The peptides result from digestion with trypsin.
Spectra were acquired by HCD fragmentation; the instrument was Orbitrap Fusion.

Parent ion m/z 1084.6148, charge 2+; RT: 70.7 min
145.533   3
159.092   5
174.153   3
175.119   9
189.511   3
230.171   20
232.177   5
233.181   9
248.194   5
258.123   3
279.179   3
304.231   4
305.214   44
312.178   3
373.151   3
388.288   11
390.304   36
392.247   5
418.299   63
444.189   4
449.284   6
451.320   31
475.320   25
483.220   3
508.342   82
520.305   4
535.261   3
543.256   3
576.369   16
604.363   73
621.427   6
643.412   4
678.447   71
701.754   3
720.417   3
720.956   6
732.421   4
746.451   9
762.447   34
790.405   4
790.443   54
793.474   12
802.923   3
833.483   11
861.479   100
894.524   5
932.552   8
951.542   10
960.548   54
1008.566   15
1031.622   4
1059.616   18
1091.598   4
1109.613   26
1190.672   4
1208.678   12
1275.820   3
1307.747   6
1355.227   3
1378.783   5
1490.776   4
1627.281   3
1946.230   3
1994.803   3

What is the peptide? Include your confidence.
[TMTpro]-LGEWAVVTGGTDGIGK[TMTpro] - almost certain

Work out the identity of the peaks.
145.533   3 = unassigned
159.092   5 = imm W
174.153   3 = unassigned
175.119   9 = unassigned
189.511   3 = unassigned
230.171   20 = unassigned
232.177   5 = unassigned
233.181   9 = unassigned
248.194   5 = unassigned
258.123   3 = int WA
279.179   3 = unassigned
304.231   4 = unassigned
305.214   44 = intact tag
312.178   3 = unassigned
373.151   3 = int GEW
388.288   11 = unassigned
390.304   36 = a1+
392.247   5 = unassigned
418.299   63 = b1+
444.189   4 = int GEWA
449.284   6 = unassigned
451.320   31 = y1+
475.320   25 = b2+
483.220   3 = unassigned
508.342   82 = y2+
520.305   4 = unassigned
535.261   3 = unassigned
543.256   3 = unassigned
576.369   16 = a3+
604.363   73 = b3+
621.427   6 = y3+
643.412   4 = unassigned
678.447   71 = y4+
701.754   3 = unassigned
720.417   3 = unassigned
720.956   6 = unassigned
732.421   4 = unassigned
746.451   9 = unassigned
762.447   34 = a4+
790.405   4 = unassigned
790.443   54 = b4+
793.474   12 = y5+
802.923   3 = unassigned
833.483   11 = a5+
861.479   100 = b5+
894.524   5 = y6+
932.552   8 = a6+
951.542   10 = y7+
960.548   54 = b6+
1008.566   15 = y8+
1031.622   4 = a7+
1059.616   18 = b7+
1091.598   4 = y9-H2O+
1109.613   26 = y9+
1190.672   4 = y10-H2O+
1208.678   12 = y10+
1275.820   3 = unassigned
1307.747   6 = y11+
1355.227   3 = unassigned
1378.783   5 = y12+
1490.776   4 = b12+
1627.281   3 = unassigned
1946.230   3 = unassigned
1994.803   3 = unassigned

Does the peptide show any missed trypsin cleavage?
None were missed.